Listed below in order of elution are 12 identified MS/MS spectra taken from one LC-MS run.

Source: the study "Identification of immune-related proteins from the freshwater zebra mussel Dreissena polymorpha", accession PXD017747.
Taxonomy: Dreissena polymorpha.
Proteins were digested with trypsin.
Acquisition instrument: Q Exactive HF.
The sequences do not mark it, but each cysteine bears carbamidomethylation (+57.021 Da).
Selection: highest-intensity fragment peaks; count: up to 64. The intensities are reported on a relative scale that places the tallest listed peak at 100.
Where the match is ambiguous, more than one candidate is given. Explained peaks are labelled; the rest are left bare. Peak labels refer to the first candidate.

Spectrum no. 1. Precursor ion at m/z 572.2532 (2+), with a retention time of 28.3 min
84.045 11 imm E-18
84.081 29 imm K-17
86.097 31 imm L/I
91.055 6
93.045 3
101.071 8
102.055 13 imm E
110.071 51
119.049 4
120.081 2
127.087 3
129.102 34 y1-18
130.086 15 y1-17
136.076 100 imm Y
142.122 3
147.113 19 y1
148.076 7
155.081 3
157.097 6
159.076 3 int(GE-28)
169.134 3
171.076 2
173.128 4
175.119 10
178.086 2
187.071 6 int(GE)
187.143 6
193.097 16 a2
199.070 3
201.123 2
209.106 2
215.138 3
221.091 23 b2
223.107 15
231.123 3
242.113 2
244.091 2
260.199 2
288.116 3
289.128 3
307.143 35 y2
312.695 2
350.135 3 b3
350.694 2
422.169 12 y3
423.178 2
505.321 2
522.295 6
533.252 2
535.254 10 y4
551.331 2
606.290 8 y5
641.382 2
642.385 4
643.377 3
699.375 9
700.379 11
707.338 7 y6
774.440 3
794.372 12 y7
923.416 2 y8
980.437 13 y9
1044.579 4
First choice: YGESTALDCK
Assignment confidence: near certain
Calculated monoisotopic mass: 1142.4914 Da | Share of listed intensity explained: 65% | Bond coverage: 9 of 9 | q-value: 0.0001 | Protein: Serpin domain-containing protein (DPMN_055933, A0A9D4HT55) | Location: 206-215 | Taxon: Dreissena polymorpha

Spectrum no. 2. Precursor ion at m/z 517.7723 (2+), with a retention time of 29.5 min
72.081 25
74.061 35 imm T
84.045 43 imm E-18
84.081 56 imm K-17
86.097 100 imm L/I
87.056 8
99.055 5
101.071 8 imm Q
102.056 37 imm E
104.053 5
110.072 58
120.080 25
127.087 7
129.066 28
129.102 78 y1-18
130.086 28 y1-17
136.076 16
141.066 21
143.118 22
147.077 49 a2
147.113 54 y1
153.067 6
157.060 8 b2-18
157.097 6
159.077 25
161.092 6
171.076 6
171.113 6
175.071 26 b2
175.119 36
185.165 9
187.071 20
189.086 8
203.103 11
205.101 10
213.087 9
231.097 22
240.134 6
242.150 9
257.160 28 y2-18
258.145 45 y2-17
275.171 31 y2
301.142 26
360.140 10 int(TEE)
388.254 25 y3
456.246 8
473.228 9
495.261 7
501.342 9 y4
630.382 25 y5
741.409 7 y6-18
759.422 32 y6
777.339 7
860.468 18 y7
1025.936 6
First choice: SSTEELIQK
Assignment confidence: near certain
Calculated monoisotopic mass: 1033.5292 Da | Share of listed intensity explained: 61% | Bond coverage: 7 of 8 | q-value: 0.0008 | Protein: Peptidase M3A/M3B catalytic domain-containing protein (DPMN_137529, A0A9D4G236) | Location: 20-28 | Taxon: Dreissena polymorpha

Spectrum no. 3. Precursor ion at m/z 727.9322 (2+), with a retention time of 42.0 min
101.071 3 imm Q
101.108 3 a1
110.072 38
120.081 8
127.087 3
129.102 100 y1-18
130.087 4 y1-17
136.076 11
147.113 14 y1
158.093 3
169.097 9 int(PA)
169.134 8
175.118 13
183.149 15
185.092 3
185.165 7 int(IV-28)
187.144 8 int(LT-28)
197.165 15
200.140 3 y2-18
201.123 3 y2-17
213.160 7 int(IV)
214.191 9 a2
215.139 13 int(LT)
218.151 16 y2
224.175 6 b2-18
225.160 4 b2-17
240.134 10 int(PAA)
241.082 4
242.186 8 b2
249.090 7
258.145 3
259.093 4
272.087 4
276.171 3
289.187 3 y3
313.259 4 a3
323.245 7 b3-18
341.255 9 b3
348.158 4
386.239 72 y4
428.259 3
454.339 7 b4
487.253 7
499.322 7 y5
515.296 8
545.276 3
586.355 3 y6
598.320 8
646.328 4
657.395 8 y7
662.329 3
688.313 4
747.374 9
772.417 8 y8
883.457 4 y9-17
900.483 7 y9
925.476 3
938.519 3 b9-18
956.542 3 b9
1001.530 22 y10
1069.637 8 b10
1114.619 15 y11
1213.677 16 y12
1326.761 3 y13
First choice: KIVLTQDASLPAAK
Assignment confidence: near certain
Calculated monoisotopic mass: 1453.8504 Da | Share of listed intensity explained: 69% | Bond coverage: 13 of 13 | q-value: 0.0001 | Protein: Asparagine--tRNA ligase, cytoplasmic (DPMN_115453, A0A9D4QSH3) | Location: 109-122 | Taxon: Dreissena polymorpha

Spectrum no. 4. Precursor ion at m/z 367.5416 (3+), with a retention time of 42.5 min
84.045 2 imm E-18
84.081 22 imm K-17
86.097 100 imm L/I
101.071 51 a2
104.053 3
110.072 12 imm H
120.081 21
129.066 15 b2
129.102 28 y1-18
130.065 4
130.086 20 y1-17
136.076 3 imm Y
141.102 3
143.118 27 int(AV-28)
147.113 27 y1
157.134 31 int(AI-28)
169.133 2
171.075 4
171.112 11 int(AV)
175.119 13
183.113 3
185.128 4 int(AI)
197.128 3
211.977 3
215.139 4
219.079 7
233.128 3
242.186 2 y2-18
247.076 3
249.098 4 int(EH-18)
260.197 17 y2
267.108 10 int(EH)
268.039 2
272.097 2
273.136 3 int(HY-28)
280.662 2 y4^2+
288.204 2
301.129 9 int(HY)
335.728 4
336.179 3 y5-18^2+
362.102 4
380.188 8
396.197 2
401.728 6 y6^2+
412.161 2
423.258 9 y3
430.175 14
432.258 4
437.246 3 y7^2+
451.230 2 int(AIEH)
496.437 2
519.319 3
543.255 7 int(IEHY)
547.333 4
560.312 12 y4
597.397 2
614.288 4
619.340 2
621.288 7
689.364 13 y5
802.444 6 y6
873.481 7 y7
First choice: GAVAIEHYLK
Assignment confidence: near certain
Calculated monoisotopic mass: 1099.6026 Da | Share of listed intensity explained: 77% | Bond coverage: 8 of 9 | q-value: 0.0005 | Protein: Arginine kinase (DPMN_086967, A0A9D4KTA2) | Location: 283-292 | Taxon: Dreissena polymorpha

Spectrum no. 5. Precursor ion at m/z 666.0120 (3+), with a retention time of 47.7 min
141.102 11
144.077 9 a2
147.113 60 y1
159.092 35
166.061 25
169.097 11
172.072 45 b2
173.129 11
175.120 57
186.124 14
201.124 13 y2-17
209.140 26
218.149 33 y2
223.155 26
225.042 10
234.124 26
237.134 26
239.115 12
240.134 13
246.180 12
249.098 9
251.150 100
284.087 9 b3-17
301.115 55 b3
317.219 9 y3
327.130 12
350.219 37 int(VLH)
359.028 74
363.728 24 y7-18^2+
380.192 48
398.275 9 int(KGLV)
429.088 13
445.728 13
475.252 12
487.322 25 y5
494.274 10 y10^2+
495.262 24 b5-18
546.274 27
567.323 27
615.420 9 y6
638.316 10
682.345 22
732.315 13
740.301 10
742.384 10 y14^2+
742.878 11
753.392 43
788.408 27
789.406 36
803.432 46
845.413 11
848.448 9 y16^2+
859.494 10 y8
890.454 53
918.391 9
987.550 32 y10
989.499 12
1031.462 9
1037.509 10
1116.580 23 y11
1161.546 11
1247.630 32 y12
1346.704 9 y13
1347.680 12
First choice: NGEVLHVMEGADEKGLVAK
Assignment confidence: near certain
Calculated monoisotopic mass: 1995.0095 Da | Share of listed intensity explained: 33% | Bond coverage: 13 of 18 | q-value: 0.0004 | Protein: Thioredoxin (DPMN_104964, A0A9D4K210) | Location: 82-100 | Taxon: Dreissena polymorpha

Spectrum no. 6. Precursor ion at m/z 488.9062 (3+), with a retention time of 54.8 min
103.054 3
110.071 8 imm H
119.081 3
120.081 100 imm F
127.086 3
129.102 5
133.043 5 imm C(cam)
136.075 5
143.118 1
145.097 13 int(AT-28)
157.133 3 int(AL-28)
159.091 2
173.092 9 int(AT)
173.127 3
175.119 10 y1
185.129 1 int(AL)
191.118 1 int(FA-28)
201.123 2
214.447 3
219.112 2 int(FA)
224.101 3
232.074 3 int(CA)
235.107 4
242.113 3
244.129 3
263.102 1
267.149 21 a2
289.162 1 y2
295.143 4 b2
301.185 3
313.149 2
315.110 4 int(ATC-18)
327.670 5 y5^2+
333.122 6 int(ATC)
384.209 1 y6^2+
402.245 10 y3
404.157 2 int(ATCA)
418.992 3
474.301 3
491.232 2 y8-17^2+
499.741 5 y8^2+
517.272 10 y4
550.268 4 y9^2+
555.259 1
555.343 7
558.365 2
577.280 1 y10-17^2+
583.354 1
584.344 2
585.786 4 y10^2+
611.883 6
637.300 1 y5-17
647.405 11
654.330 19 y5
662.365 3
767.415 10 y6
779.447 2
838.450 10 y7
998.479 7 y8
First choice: FFATCALHDLNR
Assignment confidence: near certain
Calculated monoisotopic mass: 1463.6980 Da | Share of listed intensity explained: 76% | Bond coverage: 10 of 11 | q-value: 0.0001

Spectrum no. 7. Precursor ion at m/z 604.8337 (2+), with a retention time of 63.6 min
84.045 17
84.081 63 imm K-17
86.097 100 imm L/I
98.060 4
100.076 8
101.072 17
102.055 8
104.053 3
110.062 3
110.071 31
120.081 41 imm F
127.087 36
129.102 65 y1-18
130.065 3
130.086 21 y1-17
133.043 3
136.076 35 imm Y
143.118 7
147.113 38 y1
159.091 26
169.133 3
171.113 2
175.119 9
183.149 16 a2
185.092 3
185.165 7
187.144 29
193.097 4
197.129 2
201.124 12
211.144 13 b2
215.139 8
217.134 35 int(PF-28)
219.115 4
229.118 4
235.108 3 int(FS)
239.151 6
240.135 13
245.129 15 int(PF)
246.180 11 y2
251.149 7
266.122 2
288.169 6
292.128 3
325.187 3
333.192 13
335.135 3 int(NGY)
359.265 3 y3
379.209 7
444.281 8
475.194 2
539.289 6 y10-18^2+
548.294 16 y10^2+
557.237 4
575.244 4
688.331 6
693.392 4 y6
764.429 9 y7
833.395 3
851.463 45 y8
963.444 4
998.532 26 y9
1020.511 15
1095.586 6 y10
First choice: LPFSANGYLVK
Assignment confidence: very likely
Calculated monoisotopic mass: 1207.6601 Da | Share of listed intensity explained: 62% | Bond coverage: 8 of 10 | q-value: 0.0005

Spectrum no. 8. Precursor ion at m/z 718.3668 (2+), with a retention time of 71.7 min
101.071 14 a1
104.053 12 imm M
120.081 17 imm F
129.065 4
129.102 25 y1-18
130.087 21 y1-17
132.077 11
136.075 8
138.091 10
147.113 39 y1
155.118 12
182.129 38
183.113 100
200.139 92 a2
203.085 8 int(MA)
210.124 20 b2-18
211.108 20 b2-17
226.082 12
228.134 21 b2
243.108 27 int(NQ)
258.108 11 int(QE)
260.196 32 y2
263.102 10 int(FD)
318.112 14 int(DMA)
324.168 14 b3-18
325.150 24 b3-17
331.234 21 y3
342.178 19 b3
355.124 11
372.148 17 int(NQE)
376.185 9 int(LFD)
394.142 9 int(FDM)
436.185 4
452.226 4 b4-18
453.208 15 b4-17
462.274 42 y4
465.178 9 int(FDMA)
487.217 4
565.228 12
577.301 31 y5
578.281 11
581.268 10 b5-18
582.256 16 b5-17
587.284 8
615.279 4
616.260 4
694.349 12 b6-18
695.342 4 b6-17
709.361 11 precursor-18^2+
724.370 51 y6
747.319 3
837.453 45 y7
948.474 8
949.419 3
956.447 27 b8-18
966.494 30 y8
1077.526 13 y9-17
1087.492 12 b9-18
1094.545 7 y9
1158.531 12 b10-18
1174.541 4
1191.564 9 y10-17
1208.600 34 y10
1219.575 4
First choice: QVNQELFDMALK
Assignment confidence: near certain
Calculated monoisotopic mass: 1434.7177 Da | Share of listed intensity explained: 76% | Bond coverage: 10 of 11 | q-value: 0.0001

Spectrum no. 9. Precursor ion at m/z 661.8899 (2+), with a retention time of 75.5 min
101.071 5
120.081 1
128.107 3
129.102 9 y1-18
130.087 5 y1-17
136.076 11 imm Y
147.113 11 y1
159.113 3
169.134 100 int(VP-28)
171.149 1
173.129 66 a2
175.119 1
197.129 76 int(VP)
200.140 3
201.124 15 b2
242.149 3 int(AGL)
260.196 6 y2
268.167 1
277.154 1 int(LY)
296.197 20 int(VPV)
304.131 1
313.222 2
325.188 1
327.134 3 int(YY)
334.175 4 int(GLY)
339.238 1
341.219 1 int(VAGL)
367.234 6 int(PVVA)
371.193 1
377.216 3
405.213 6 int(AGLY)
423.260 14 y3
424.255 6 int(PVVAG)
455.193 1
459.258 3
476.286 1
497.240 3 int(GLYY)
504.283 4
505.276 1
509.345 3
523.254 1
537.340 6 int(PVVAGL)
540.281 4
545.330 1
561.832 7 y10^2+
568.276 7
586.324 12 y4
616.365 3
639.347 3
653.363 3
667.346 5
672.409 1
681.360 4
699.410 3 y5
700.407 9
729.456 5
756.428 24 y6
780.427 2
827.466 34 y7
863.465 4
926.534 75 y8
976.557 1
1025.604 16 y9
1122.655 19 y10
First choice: TVPVVAGLYYLK
Assignment confidence: near certain
Calculated monoisotopic mass: 1321.7646 Da | Share of listed intensity explained: 86% | Bond coverage: 10 of 11 | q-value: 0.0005 | Protein: Uncharacterized protein (DPMN_069854, A0A9D3Z1Y8) | Location: 2-13 | Taxon: Dreissena polymorpha

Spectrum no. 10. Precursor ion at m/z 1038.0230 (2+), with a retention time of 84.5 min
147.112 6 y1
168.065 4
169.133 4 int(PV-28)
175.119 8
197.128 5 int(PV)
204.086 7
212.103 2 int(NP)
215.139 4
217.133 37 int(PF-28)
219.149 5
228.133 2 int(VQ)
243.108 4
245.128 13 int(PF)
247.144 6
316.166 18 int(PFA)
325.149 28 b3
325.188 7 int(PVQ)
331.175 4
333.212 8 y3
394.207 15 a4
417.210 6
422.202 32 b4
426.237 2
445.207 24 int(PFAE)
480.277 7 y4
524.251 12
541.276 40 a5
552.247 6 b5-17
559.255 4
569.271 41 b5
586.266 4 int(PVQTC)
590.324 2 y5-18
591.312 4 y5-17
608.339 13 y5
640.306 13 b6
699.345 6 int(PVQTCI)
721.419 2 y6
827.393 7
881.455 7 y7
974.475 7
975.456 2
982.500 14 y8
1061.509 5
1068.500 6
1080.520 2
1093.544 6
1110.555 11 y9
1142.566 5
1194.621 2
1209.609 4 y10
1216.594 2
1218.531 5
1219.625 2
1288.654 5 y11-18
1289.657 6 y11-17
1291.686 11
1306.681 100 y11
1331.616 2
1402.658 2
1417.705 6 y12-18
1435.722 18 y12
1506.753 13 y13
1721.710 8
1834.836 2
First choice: (pyro)-QVNPFAEPVQTCIQFSVK
Assignment confidence: very likely
Calculated monoisotopic mass: 2074.0194 Da | Share of listed intensity explained: 78% | Bond coverage: 14 of 17 | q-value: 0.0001 | Protein: NTR domain-containing protein (DPMN_187031, A0A9D4DN93) | Location: 1226-1243 | Taxon: Dreissena polymorpha

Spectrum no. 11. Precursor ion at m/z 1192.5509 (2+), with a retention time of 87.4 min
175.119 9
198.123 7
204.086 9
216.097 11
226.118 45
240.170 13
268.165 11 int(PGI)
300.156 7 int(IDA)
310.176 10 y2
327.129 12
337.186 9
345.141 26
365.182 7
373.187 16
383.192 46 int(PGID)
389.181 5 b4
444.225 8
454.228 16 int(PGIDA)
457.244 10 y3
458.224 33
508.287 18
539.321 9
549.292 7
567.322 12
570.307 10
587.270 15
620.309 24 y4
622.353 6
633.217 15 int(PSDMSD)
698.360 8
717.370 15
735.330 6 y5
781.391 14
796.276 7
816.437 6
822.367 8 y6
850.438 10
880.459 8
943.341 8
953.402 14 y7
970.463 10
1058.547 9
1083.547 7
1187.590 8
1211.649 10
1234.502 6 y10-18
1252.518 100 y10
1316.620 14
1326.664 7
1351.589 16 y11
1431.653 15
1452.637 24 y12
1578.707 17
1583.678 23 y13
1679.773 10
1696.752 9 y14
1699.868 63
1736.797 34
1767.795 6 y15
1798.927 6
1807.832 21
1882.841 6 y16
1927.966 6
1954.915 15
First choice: FSPGIDALMTVPSDMSDYFYK
Assignment confidence: near certain
Calculated monoisotopic mass: 2383.0752 Da | Share of listed intensity explained: 37% | Bond coverage: 14 of 20 | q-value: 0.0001 | Protein: Uncharacterized protein (DPMN_109762, A0A9D4KAV0) | Location: 62-82 | Taxon: Dreissena polymorpha

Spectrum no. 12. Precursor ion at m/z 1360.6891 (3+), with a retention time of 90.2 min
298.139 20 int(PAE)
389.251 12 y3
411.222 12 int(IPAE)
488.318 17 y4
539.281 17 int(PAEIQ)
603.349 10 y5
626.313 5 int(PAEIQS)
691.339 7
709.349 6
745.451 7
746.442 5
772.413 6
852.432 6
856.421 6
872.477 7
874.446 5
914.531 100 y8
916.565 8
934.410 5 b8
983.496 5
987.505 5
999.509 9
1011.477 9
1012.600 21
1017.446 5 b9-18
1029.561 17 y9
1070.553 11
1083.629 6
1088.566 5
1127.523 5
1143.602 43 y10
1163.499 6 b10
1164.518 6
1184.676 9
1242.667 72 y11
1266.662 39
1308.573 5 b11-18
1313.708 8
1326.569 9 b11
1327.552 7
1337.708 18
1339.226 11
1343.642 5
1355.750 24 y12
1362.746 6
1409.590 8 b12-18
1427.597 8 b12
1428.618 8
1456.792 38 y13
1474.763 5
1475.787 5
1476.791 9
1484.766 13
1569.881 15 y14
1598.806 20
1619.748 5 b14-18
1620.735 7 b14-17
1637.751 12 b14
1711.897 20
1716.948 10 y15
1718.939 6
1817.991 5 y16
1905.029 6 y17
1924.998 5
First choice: LMESWGTETQYTPIPAEIQSTFLTIVNDPTLDVTLR
Assignment confidence: near certain
Calculated monoisotopic mass: 4079.0449 Da | Share of listed intensity explained: 59% | Bond coverage: 18 of 35 | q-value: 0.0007 | Protein: Vitellogenin domain-containing protein (DPMN_192633, A0A9D4BFA6) | Location: 563-598 | Taxon: Dreissena polymorpha